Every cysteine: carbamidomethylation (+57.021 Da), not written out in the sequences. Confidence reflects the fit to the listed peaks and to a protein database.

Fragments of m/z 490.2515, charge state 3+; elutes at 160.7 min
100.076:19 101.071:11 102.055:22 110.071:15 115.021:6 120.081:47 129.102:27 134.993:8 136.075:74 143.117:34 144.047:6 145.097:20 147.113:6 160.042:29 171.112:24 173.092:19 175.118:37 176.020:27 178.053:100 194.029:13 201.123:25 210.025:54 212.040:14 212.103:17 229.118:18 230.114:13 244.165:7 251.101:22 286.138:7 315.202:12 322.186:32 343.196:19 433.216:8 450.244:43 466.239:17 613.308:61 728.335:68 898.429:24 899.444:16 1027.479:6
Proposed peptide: ATGLVEGLDYQFR
Certainty: very strong, 99%
Modifications: none | Elemental formula: C66H101N17O21 | Cleavages seen: 9 of 12 | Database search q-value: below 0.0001 | Precursor neutral mass: 1467.733 Da
Explained peaks: 175.118 [y1], 322.186 [y2], 450.244 [y3], 613.308 [y4], 728.335 [y5], 1027.479 [y8], 173.092 [b2], 230.114 [b3], 343.196 [b4], 433.216 [y3-NH3], 212.103 [b3-H2O], 145.097 [a2], 315.202 [a4], 143.117 [int. GL-CO], 171.112 [int. GL], 201.123 [int. VE-CO], 229.118 [int. VE], 286.138 [int. VEG], 101.071 [imm. Q], 102.055 [imm. E], 120.081 [imm. F], 136.075 [imm. Y]

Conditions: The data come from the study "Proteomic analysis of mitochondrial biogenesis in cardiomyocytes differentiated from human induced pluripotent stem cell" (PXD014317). Species in the dataset: Homo sapiens and Mus musculus. The sample: material: iPSC-derived cardiomyocytes; time: day 105 of differentiation; extract: mitochondria-enriched protein extract. Proteins were proteolysed with trypsin. Tandem mass spectra were obtained on Q Exactive.